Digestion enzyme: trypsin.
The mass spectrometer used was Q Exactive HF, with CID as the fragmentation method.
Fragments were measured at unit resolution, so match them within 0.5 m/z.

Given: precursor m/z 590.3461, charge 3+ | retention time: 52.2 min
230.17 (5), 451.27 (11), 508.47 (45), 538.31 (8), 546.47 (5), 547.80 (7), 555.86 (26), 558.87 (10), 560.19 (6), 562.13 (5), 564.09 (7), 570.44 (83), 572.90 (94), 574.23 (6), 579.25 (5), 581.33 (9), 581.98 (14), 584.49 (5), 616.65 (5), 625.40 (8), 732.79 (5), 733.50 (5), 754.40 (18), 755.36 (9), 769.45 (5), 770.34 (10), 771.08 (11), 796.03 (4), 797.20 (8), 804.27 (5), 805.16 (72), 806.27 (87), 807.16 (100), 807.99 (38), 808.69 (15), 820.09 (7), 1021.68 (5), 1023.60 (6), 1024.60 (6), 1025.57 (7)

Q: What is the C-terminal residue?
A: The residue is lysine (K).

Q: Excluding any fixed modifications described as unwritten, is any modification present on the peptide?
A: Yes (a TMTpro tag on the N-terminus, a TMTpro tag on K2 and a TMTpro tag on K7).

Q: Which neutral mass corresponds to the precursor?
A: The value is 1768.016 Da, the product of (m/z − 1.00728) and 3.

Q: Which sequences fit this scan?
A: (+304.21)-YK(+304.21)DESSK(+304.21)
Reliability: 95%

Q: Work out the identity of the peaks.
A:
451.27  y1
538.31  y2
625.40  y3
754.40  y4
508.47  b3(2+)
572.90  b4(2+)
616.65  b5(2+)
584.49  p-H2O(3+)
755.36  y4+i

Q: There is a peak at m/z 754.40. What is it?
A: What appears at m/z 754.40 is y4, namely the last 4 residues (ESSK), charge 1+.